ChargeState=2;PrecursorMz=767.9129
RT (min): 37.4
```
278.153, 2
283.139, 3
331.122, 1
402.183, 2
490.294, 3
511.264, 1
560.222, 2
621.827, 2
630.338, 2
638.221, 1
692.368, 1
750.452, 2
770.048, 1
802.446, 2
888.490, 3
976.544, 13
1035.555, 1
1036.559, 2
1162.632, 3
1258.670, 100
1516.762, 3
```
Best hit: YIPGQPEFLPFVK 90%
Modified residues: none; Monoisotopic mass: 1533.8232 Da; Mass error: -7.8 ppm; Observed mass: 1533.811 Da
Marked peaks:
490.294: y4
750.452: y6
976.544: y8
1258.670: y11
283.139: int(PGQ)
Probably co-isolated: GGSEAVFPVLQEFR (2+, m/z 768.40): b4 331.122, y5 692.368, y7 888.490, y8 1035.555

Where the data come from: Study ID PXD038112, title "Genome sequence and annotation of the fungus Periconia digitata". Sample origin: Periconia digitata. Recorded for this sample: strain: Y3 (CNCM I-4278); material: mycelium. Peptides were generated by digestion with trypsin. Acquired on timsTOF Pro.